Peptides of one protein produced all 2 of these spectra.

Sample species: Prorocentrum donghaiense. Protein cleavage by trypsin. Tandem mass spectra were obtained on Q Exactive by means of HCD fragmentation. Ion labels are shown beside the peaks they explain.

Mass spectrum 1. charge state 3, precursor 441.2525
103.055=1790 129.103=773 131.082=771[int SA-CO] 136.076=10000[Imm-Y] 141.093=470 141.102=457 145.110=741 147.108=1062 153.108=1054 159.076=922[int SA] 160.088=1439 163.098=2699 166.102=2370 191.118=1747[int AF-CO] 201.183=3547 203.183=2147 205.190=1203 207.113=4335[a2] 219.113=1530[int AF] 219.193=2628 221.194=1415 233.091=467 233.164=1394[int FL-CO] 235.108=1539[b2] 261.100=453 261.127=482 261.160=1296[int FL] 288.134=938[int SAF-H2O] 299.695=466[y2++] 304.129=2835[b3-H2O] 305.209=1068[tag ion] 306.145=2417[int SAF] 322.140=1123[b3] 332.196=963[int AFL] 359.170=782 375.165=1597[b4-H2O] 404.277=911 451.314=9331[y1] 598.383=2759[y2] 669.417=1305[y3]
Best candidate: AYSAFLAFK[+304.2054]
Confidence in the match: firm, 98%

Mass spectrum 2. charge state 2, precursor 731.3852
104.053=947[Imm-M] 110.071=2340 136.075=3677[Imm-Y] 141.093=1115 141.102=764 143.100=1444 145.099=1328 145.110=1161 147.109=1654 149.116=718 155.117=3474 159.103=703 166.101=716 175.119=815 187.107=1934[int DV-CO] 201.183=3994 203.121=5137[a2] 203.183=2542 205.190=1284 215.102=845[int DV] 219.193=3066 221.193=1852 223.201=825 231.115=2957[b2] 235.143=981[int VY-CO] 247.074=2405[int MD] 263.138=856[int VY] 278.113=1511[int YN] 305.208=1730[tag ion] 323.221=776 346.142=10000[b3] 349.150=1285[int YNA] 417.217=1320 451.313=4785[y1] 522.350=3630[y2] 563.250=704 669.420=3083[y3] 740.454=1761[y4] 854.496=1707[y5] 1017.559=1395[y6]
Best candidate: VMDVYNAFAK[+304.2054]
Confidence in the match: firm, 99%

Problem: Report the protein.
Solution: Peridinin-chlorophyll a-binding protein (PCP, A0A2U8YM09).

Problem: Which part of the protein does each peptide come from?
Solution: AYSAFLAFK (188-196), VMDVYNAFAK (319-328).

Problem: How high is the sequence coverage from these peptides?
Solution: Together they cover 19 out of 365 residues (5%).